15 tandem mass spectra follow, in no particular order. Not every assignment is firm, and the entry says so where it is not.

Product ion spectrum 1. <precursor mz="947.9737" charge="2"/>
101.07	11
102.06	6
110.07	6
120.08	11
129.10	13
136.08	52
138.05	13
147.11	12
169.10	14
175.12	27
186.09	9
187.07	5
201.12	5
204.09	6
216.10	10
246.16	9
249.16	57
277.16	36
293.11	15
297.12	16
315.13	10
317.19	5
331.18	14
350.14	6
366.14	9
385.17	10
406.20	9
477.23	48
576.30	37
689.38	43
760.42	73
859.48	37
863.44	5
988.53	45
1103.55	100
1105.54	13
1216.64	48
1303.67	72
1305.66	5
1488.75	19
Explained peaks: 175.12 -> y1, 246.16 -> y2, 317.19 -> y3, 477.23 -> y4, 576.30 -> y5, 689.38 -> y6, 760.42 -> y7, 859.48 -> y8, 988.53 -> y9, 1103.55 -> y10, 1216.64 -> y11, 1303.67 -> y12, 1488.75 -> y14, 277.16 -> b2, 406.20 -> b3, 249.16 -> a2, 186.09 -> internal GQ, 187.07 -> internal EG, 201.12 -> internal SL, 216.10 -> internal QS, 293.11 -> internal YE, 297.12 -> internal EGQ-H2O, 315.13 -> internal EGQ, 350.14 -> internal YEG, 101.07 -> imm. Q, 102.06 -> imm. E, 136.08 -> imm. Y
Top candidate: IYEGQSLDEVALVC(+57.02)AAR picked at isotope +1
Match probability: 99%
Theoretical neutral mass: 1892.9302 Da
Intensity explained: 86%
Bonds covered: 14 of 16
Protein: Phospholipid-transporting ATPase, putative (Tb11.52.0018, Q382N5)
Residues: 849-865

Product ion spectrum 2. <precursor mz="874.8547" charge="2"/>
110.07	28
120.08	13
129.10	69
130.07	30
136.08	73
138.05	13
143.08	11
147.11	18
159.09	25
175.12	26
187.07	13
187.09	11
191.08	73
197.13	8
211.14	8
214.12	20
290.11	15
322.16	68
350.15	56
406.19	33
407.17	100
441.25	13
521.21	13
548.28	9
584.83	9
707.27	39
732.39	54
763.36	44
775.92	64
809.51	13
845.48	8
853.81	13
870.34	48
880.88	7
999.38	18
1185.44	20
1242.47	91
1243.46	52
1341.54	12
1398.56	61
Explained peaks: 175.12 -> y1, 406.19 -> y3, 521.21 -> y4, 707.27 -> y6, 870.34 -> y7, 999.38 -> y8, 1185.44 -> y10, 1242.47 -> y11, 1341.54 -> y12, 1398.56 -> y13, 350.15 -> b2, 407.17 -> b3, 322.16 -> a2, 187.07 -> internal GE, 214.12 -> internal GVG, 136.08 -> imm. Y, 159.09 -> imm. W
Top candidate: YWGVGGEEYGEDAC(+57.02)R picked at isotope +1
Match probability: 99%
Theoretical neutral mass: 1746.6944 Da
Intensity explained: 55%
Bonds covered: 10 of 14
Protein: Uncharacterized protein (Tb11.02.4290, Q385C6)
Residues: 362-376

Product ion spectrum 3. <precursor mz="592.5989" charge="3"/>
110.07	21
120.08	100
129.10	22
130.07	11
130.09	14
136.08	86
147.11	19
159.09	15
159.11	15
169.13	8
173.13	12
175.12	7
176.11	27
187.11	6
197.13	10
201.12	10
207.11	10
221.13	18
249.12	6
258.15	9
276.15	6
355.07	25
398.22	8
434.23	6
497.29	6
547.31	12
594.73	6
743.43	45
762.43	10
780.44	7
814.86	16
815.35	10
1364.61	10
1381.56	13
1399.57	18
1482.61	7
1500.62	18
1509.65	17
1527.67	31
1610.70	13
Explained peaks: 147.11 -> y1, 276.15 -> y2, 1364.61 -> y11, 1527.67 -> y12, 814.86 -> y13++, 249.12 -> b2, 129.10 -> y1-H2O, 130.09 -> y1-NH3, 258.15 -> y2-H2O, 1509.65 -> y12-H2O, 1610.70 -> y13-H2O, 221.13 -> a2, 120.08 -> imm. F, 136.08 -> imm. Y
Top candidate: FTYAEIYFDQAIEK and a calcium ion in place of two protons (+37.947 Da), position not fixed by the fragments
Match probability: 40%

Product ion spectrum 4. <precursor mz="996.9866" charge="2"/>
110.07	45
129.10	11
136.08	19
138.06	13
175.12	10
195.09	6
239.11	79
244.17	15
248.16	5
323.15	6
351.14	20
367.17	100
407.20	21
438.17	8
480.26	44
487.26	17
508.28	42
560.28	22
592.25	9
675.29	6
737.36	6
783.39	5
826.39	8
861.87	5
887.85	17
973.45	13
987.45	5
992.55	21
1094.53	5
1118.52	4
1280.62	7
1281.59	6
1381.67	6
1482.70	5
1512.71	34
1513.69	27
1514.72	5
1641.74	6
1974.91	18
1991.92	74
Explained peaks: 248.16 -> y2, 508.28 -> y4, 973.45 -> y8, 1512.71 -> y13, 239.11 -> b2, 367.17 -> b3, 480.26 -> b4, 129.10 -> y1-H2O, 560.28 -> b5-NH3, 110.07 -> imm. H, 136.08 -> imm. Y
Top candidate: THQLPNNTIFC(+57.02)GTPYTK picked at isotope +1
Match probability: 90%
Theoretical neutral mass: 1990.9571 Da
Intensity explained: 53%
Bonds covered: 6 of 16
Protein: Clathrin heavy chain (Tb10.70.0830, Q38B01)
Residues: 297-313

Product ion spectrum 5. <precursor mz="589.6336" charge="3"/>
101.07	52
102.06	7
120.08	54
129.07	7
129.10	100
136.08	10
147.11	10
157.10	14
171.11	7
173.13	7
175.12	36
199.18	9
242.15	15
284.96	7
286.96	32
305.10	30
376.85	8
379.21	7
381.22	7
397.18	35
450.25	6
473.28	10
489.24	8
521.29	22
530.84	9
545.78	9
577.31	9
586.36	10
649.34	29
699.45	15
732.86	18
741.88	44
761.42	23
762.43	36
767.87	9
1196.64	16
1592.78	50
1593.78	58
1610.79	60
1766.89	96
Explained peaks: 175.12 -> y1, 379.21 -> y3, 450.25 -> y4, 521.29 -> y5, 649.34 -> y6, 762.43 -> y7, 741.88 -> y14++, 1610.79 -> y15, 157.10 -> b2, 1592.78 -> b16, 732.86 -> y14-H2O++, 1593.78 -> y15-NH3, 129.10 -> a2, 1766.89 -> precursor, 242.15 -> internal LQ, 101.07 -> imm. Q, 120.08 -> imm. F
Top candidate: GVQGNDVIALLQAAFGR, carrying a calcium ion in place of two protons (+37.947 Da) at an undetermined site
Match probability: 90%

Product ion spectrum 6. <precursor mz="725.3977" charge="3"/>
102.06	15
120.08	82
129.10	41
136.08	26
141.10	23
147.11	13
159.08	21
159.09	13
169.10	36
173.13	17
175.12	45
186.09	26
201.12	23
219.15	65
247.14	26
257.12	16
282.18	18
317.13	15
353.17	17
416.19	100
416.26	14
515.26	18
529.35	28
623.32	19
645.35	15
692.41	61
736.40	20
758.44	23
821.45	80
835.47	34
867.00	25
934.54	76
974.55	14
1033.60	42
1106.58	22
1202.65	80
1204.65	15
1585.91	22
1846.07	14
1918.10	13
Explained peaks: 175.12 -> y1, 623.32 -> y5, 736.40 -> y6, 835.47 -> y7, 934.54 -> y8, 1106.58 -> y10, 186.09 -> b2, 257.12 -> b3, 102.06 -> imm. E, 120.08 -> imm. F
Top candidate: NAAPVVAVGTSVGDVVIFEATR picked at isotope +2
Match probability: 90%
Theoretical neutral mass: 2171.1586 Da
Intensity explained: 28%
Bonds covered: 8 of 21
Protein: Uncharacterized protein (Tb03.1J15.550, Q57XW8)
Residues: 315-336

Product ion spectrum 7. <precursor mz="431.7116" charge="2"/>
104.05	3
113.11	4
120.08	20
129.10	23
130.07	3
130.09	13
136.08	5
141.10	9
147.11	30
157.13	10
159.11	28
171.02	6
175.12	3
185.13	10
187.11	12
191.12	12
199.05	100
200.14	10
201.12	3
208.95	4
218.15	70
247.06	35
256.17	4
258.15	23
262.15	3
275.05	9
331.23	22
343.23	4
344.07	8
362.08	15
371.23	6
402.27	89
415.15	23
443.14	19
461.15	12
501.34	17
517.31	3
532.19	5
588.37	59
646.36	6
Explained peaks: 147.11 -> y1, 218.15 -> y2, 331.23 -> y3, 402.27 -> y4, 501.34 -> y5, 588.37 -> y6, 275.05 -> b2, 362.08 -> b3, 461.15 -> b4, 532.19 -> b5, 129.10 -> y1-H2O, 130.09 -> y1-NH3, 200.14 -> y2-H2O, 201.12 -> y2-NH3, 344.07 -> b3-H2O, 443.14 -> b4-H2O, 247.06 -> a2, 157.13 -> internal AI-CO, 159.11 -> internal SV-CO, 185.13 -> internal AI, 187.11 -> internal SV, 256.17 -> internal AIA, 258.15 -> internal SVA, 371.23 -> internal SVAI, 104.05 -> imm. M
Top candidate: C(+39.99)MSVAIAK
Match probability: 75%

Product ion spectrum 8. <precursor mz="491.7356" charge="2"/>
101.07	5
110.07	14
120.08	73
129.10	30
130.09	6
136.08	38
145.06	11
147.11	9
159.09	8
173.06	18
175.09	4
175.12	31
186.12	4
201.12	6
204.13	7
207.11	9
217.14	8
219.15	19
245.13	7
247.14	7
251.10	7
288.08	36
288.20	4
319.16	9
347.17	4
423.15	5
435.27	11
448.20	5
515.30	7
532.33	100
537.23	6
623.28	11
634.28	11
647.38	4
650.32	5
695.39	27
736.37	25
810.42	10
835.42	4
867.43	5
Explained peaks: 175.12 -> y1, 288.20 -> y2, 435.27 -> y3, 532.33 -> y4, 695.39 -> y5, 810.42 -> y6, 867.43 -> y7, 173.06 -> b2, 288.08 -> b3, 515.30 -> y4-NH3, 145.06 -> a2, 217.14 -> internal PF-CO, 245.13 -> internal PF, 120.08 -> imm. F, 136.08 -> imm. Y
Top candidate: N(+0.98)GDYPFIR
Match probability: 99%
Theoretical neutral mass: 981.4556 Da
Intensity explained: 63%
Bonds covered: 7 of 7
Protein: non-specific serine/threonine protein kinase (Tb05.26K5.430, Q57ZV8)
Residues: 387-394

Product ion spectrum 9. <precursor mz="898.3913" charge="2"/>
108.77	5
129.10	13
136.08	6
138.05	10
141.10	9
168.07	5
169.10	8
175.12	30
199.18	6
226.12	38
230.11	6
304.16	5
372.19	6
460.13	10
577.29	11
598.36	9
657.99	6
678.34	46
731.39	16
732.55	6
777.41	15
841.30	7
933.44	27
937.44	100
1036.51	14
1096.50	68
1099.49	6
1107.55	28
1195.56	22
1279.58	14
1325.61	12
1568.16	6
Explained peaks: 175.12 -> y1, 304.16 -> y2, 577.29 -> y5, 678.34 -> y6, 777.41 -> y7, 937.44 -> y8, 1036.51 -> y9, 1107.55 -> y10, 230.11 -> b3
Top candidate: AGTN(+0.98)GDGDAVC(+57.02)VTSSVER
Match probability: 90%
Theoretical neutral mass: 1794.7690 Da
Intensity explained: 45%
Bonds covered: 9 of 17
Protein: CS domain-containing protein (Tb11.01.3290, Q383D2)
Residues: 524-541

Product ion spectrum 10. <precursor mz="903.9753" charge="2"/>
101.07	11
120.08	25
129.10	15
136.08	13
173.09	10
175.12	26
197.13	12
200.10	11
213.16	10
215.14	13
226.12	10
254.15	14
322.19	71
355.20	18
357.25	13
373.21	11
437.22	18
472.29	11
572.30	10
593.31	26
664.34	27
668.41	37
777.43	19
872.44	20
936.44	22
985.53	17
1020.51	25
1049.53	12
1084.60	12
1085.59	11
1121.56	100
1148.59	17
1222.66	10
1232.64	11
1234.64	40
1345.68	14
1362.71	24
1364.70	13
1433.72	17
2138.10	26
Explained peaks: 175.12 -> y1, 322.19 -> y2, 437.22 -> y3, 593.31 -> y5, 664.34 -> y6, 777.43 -> y7, 1020.51 -> y9, 1121.56 -> y10, 1234.64 -> y11, 1362.71 -> y12, 373.21 -> b4, 572.30 -> b6, 1345.68 -> y12-NH3, 254.15 -> b3-H2O, 355.20 -> b4-H2O, 173.09 -> internal TA, 197.13 -> internal LT-H2O, 200.10 -> internal AQ, 215.14 -> internal LT, 101.07 -> imm. Q, 120.08 -> imm. F
Top candidate: ASLTAQITNELAGVDFR picked at isotope +1
Match probability: 99%
Theoretical neutral mass: 1804.9319 Da
Intensity explained: 64%
Bonds covered: 11 of 16
Protein: UDP-N-acetylglucosamine diphosphorylase (Tb11.02.0120, Q386Q8)
Residues: 32-48

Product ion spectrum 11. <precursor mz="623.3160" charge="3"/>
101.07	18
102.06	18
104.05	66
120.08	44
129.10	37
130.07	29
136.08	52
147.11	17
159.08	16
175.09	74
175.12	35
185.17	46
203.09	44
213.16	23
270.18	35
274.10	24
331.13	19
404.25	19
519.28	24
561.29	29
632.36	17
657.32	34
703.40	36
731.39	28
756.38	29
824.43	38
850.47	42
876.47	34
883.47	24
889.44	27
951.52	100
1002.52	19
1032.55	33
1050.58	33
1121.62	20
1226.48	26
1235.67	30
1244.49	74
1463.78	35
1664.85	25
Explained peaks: 147.11 -> y1, 404.25 -> y3, 519.28 -> y4, 632.36 -> y5, 703.40 -> y6, 850.47 -> y7, 951.52 -> y8, 1050.58 -> y9, 1121.62 -> y10, 1235.67 -> y11, 1463.78 -> y13, 1664.85 -> y15, 203.09 -> b2, 129.10 -> y1-H2O, 130.07 -> y2-NH3++, 175.09 -> a2, 331.13 -> internal NSE, 102.06 -> imm. E, 104.05 -> imm. M, 120.08 -> imm. F
Top candidate: MANSEVNAVTFAIDKEK picked at isotope +1
Match probability: 99%
Theoretical neutral mass: 1865.9193 Da
Intensity explained: 53%
Bonds covered: 12 of 16
Protein: G-actin binding protein, putative (Tb04.1H19.700, Q584F2)
Residues: 190-206

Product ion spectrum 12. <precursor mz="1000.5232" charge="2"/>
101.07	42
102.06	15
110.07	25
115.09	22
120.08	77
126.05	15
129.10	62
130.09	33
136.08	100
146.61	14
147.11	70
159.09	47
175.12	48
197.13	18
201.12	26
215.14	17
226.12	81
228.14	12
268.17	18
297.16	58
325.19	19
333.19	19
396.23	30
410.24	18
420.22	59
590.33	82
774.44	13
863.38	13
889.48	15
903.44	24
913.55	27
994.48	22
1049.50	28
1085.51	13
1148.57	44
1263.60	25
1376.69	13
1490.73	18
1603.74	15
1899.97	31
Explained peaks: 147.11 -> y1, 333.19 -> y2, 420.22 -> y3, 590.33 -> y5, 774.44 -> y7, 889.48 -> y8, 1049.50 -> y9, 1148.57 -> y10, 1263.60 -> y11, 1376.69 -> y12, 1490.73 -> y13, 1899.97 -> y17, 197.13 -> b2, 325.19 -> b3, 396.23 -> b4, 129.10 -> y1-H2O, 130.09 -> y1-NH3, 201.12 -> internal IS, 226.12 -> internal PQ, 228.14 -> internal LN, 297.16 -> internal PQA, 410.24 -> internal PQAL, 101.07 -> imm. Q, 159.09 -> imm. W
Top candidate: VPQALNLDVC(+57.02)DALGISWK picked at isotope +1
Match probability: 99%
Theoretical neutral mass: 1998.0244 Da
Intensity explained: 65%
Bonds covered: 15 of 17
Protein: Flagellar attachment zone protein 1 conserved domain-containing protein (1F7.250, Q586D0)
Residues: 2399-2416

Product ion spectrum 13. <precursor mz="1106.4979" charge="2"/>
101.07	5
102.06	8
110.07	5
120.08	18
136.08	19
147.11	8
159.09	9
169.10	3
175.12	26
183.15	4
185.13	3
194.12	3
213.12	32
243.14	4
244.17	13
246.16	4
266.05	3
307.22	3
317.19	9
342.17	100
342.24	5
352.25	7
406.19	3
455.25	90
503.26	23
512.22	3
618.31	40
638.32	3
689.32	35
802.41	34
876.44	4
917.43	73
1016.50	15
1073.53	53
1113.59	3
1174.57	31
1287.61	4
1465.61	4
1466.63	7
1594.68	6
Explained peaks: 175.12 -> y1, 246.16 -> y2, 317.19 -> y3, 503.26 -> y5, 689.32 -> y7, 802.41 -> y8, 917.43 -> y9, 1016.50 -> y10, 1073.53 -> y11, 1174.57 -> y12, 1594.68 -> y15, 213.12 -> b2, 342.17 -> b3, 455.25 -> b4, 618.31 -> b5, 1287.61 -> y13-H2O, 185.13 -> a2, 243.14 -> internal LE, 102.06 -> imm. E, 136.08 -> imm. Y
Top candidate: (+27.99)-ALELYEC(+57.02)MTGVDLGEGEAAR
Match probability: 90%
Theoretical neutral mass: 2210.9824 Da
Intensity explained: 84%
Bonds covered: 14 of 19
Protein: Kinesin-like protein (Tb10.61.1750, Q388B7)
Residues: 246-265

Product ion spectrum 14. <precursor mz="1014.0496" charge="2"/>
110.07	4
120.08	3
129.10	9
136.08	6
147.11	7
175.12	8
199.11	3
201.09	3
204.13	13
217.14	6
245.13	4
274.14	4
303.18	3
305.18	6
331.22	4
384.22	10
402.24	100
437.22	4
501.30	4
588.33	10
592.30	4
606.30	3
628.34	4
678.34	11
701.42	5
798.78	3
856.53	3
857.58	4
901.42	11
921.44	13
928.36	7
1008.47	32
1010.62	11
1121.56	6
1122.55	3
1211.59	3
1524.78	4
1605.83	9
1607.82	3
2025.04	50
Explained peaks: 147.11 -> y1, 204.13 -> y2, 305.18 -> y3, 402.24 -> y4, 501.30 -> y5, 588.33 -> y6, 701.42 -> y7, 1010.62 -> y10, 245.13 -> b2, 901.42 -> b8, 1211.59 -> b11, 606.30 -> b11++, 1524.78 -> b14, 129.10 -> y1-H2O, 384.22 -> y4-H2O, 1605.83 -> b15-H2O, 217.14 -> a2, 199.11 -> internal PT, 201.09 -> internal EA, 110.07 -> imm. H, 136.08 -> imm. Y
Top candidate: IMGYVEAHNPVILSVPTGK picked at isotope +2
Match probability: 99%
Theoretical neutral mass: 2024.0765 Da
Intensity explained: 58%
Bonds covered: 11 of 18
Protein: Calpain, putative (Tb08.28A12.350, Q57WJ7)
Residues: 422-440

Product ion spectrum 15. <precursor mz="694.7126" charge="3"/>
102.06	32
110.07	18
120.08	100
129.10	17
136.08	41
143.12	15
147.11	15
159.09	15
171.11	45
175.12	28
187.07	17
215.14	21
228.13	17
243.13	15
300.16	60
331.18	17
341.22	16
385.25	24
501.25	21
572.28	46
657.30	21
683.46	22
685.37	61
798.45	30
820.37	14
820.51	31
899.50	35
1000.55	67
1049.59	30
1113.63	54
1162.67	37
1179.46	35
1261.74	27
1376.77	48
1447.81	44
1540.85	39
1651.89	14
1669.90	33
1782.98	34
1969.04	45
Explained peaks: 175.12 -> y1, 501.25 -> y3, 572.28 -> y4, 685.37 -> y5, 798.45 -> y6, 899.50 -> y7, 1000.55 -> y8, 1113.63 -> y9, 1540.85 -> y13, 1669.90 -> y14, 1782.98 -> y15, 1969.04 -> y17, 171.11 -> b2, 300.16 -> b3, 1651.89 -> y14-H2O, 143.12 -> a2, 187.07 -> internal GE, 215.14 -> internal LT, 243.13 -> internal EL, 102.06 -> imm. E, 136.08 -> imm. Y
Top candidate: LGELEGNAK(+57.02)LTTILAYYR
Match probability: 70%

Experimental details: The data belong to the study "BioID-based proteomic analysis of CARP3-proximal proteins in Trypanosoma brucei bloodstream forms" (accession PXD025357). The material is from Trypanosoma brucei. The protease here was trypsin. Tandem mass spectra were obtained on Q Exactive. The software merged each recognised isotope cluster into one peak at charge 1.